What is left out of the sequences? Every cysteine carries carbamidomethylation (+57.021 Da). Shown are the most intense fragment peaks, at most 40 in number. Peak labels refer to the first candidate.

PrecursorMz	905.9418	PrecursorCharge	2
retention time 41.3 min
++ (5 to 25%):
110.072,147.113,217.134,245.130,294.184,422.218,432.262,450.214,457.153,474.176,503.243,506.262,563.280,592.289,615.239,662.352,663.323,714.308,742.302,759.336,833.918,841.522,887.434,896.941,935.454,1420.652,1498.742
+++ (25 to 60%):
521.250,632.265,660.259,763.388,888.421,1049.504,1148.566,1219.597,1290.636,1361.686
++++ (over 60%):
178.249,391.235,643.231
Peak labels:
m/z 147.113: y1
m/z 294.184: y2
m/z 391.235: y3
m/z 506.262: y4
m/z 563.280: y5
m/z 662.352: y6
m/z 763.388: y7
m/z 935.454: y9
m/z 1049.504: y10
m/z 1148.566: y11
m/z 1219.597: y12
m/z 1290.636: y13
m/z 1361.686: y14
m/z 1498.742: y15
m/z 833.918: y17^2+
m/z 450.214: b5
m/z 521.250: b6
m/z 592.289: b7
m/z 663.323: b8
m/z 1420.652: b16
m/z 503.243: b6-H2O
m/z 422.218: a5
m/z 896.941: parent-H2O^2+
m/z 217.134: int PF-CO
m/z 245.130: int PF
m/z 110.072: immonium H
Best candidate: GSPAHAAAVNGDTVGDPFK (secure, 99%)
Modifications: none; Calculated mass: 1809.8646 Da; Bonds covered: 15 of 18; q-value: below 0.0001; Source protein: Putative K(+)-stimulated pyrophosphate-energized sodium pump 1 (hppA1, Q2RIS7); Protein positions: 626-644; Organism: Moorella thermoacetica; Residues the ladder does not order: G1-S2, P3-A4, G11-D12

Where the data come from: The material is from Moorella thermoacetica ATCC 39073. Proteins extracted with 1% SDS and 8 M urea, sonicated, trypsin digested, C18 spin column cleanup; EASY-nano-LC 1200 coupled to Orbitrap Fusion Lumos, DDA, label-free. Sample conditions: strain: ATCC 39073. The sample was digested using trypsin. Instrument = Orbitrap Fusion Lumos; fragmentation = HCD.